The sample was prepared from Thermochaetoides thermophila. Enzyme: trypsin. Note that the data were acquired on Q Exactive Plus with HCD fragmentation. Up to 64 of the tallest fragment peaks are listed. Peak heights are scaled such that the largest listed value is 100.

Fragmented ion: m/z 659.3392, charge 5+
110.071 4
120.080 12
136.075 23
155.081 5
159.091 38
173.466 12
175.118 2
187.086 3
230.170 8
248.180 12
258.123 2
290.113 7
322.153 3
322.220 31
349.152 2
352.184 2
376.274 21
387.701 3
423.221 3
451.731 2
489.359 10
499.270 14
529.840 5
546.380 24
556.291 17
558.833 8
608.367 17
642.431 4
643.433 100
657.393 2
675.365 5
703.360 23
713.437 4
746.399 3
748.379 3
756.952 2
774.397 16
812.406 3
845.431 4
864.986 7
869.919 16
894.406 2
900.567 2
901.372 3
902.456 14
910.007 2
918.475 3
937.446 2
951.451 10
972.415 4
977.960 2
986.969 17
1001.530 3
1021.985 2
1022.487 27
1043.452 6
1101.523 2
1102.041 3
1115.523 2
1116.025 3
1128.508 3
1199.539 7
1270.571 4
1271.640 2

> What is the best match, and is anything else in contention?
[TMT6plex]-GPN[Deamidated]GFAAGVAAQHSQDYAAWYGSIPGLK[TMT6plex] [0.95]

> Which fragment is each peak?
m/z 110.071: immonium H
m/z 120.080: immonium F
m/z 136.075: immonium Y
m/z 155.081: internal PG
m/z 159.091: immonium W
m/z 230.170: intact tag
m/z 258.123: internal AW
m/z 322.220: y4++
m/z 376.274: y1
m/z 489.359: y2
m/z 499.270: b3
m/z 546.380: y3
m/z 556.291: b4
m/z 643.433: y4
m/z 675.365: a5
m/z 703.360: b5
m/z 746.399: a6
m/z 748.379: b14++
m/z 774.397: b6
m/z 812.406: b15++
m/z 845.431: b7
m/z 869.919: b16++
m/z 900.567: y7
m/z 902.456: b8
m/z 951.451: b17++
m/z 977.960: b18-H2O++
m/z 986.969: b18++
m/z 1001.530: b9
m/z 1022.487: b19++
m/z 1115.523: b20++
m/z 1116.025: b20++ 13C